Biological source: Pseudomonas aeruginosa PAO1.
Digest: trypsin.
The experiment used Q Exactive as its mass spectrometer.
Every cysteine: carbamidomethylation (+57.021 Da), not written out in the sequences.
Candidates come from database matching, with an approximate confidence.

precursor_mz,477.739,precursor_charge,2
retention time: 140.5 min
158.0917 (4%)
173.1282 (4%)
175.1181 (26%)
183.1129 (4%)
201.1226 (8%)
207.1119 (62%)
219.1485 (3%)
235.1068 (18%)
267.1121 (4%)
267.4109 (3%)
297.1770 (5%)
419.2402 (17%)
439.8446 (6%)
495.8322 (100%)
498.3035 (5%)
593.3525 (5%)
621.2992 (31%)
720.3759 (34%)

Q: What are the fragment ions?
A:
y1-NH3+	158.0917
y1+	175.1181
a2+	207.1119
b2+	235.1068
y3+	419.2402
y5+	621.2992

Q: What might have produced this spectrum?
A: SFVSDLMR
Chance of being right: 0.99
Next best: none close

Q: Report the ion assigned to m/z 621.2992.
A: What appears at m/z 621.2992 is y5+, namely the last 5 residues (SDLMR), charge 1+.

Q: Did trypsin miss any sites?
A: No.

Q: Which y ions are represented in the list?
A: y1, y3 and y5.

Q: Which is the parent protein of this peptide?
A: Phospholipid/glycerol acyltransferase domain-containing protein (PA4636, Q9HVF5), residues 143 to 150.